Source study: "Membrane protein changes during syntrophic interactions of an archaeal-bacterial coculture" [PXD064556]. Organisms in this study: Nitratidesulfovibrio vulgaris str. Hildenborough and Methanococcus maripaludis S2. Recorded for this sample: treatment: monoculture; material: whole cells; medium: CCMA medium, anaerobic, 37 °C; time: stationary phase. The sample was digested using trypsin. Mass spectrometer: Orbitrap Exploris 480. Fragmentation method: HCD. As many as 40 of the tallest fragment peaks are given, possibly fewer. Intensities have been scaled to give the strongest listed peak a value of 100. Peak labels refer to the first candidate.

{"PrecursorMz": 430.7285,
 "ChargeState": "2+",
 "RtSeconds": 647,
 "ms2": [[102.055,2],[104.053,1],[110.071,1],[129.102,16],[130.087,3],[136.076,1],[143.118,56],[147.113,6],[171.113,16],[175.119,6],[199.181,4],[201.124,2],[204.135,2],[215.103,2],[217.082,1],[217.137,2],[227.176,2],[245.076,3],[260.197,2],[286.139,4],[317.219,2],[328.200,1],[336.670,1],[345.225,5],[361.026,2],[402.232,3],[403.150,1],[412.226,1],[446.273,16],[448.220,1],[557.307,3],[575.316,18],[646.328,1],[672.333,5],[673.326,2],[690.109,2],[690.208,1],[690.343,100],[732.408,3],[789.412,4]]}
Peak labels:
ion	m/z
y6	690.343
a2	143.118
y5	575.316
y4	446.273
b2	171.113
y1	175.119
y6-18	672.333
y3	345.225
b3	286.139
y7	789.412
internal-DE	245.076
y5-18	557.307
internal-VD	215.103
immonium E	102.055
internal-DE-28	217.082
y3-17	328.200
y6-18^2	336.670
Best match: AVDETGIR (confident, 99%)
Mods: none
Elemental formula: C35H61N11O14
Intensity explained: 79%
Backbone bonds with an ion: 6 of 7
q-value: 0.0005
Precursor neutral mass: 859.442 Da
Order not shown by the fragments: G6-I7